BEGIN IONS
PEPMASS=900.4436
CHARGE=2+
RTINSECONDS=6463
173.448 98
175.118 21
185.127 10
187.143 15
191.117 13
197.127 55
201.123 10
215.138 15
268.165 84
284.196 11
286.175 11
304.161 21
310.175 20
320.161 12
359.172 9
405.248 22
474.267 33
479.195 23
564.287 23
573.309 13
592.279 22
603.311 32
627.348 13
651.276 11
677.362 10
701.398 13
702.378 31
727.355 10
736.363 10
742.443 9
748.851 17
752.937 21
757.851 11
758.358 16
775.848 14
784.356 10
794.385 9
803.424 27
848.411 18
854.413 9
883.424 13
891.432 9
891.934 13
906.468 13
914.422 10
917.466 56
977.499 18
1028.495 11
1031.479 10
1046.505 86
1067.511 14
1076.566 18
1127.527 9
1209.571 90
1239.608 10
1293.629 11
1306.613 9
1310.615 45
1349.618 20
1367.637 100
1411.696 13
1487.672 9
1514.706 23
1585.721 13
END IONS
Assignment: LTAFGTYENTVEAVER
Match confidence: 0.99
Competing matches: -
Modified residues: none
Formula: C79H122N20O28
Error: -0.6 ppm
Explained intensity: 63%
Protein match: LL-diaminopimelate aminotransferase (dapL, A0A3E2VQF8)
Location: 385-400
Organism: Enterocloster citroniae
Neutral mass: 1798.873 Da
Order not fixed by the main ion series: L1-T2, A13-V14
Fragment assignments: y1 (175.12), a2 (187.14), b2-H2O (197.13), internal-TV (201.12), b2 (215.14), b3-H2O (268.17), b3 (286.18), y2 (304.16), internal-TAF (320.16), y4 (474.27), b6-H2O (573.31), y5 (603.31), y6 (702.38), b7-H2O (736.36), y13-H2O++ (748.85), y13++ (757.85), y13++ iso1 (758.36), y7 (803.42), b8 (883.42), prec-H2O++ (891.43), prec-NH3++ (891.93), y8 (917.47), y9-H2O (1028.50), y9 (1046.51), y10 (1209.57), y11 (1310.62), y12-H2O (1349.62), y12 (1367.64), y13 (1514.71), y14 (1585.72)

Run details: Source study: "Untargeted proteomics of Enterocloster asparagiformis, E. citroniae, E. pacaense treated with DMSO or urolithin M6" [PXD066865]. Sample details: material: cell lysate; treatment: vehicle (DMSO); time: 4 h. Digestion enzyme: trypsin. Spectra from Orbitrap Fusion.